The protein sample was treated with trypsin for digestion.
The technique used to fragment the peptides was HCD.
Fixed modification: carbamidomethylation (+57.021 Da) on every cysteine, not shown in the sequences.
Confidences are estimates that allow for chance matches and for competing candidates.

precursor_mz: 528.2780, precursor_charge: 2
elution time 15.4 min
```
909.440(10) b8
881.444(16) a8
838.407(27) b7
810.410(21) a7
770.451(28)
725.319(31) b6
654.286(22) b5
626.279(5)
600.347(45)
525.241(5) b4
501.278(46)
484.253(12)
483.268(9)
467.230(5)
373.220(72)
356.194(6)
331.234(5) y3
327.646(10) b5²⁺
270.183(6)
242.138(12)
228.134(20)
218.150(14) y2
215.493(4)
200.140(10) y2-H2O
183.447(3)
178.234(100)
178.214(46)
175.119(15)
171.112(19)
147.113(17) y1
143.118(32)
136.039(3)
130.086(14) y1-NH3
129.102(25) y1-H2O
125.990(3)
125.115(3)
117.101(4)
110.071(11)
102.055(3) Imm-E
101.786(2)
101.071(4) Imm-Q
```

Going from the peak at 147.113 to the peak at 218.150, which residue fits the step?
Between the peaks lies a gap of 71.037, matching alanine (A), for which the residue mass is 71.037.

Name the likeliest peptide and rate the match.
(-17.03)-QREQEALAK (confidence 0.99)

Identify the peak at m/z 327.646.
The peak at m/z 327.646 belongs to b5²⁺, i.e. the first 5 residues (QREQE), charge 2+.

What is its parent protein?
At2g44200/F6E13.34 (At2g44200, O64855), residues 143 to 151 (other genes whose proteins hold it: 3).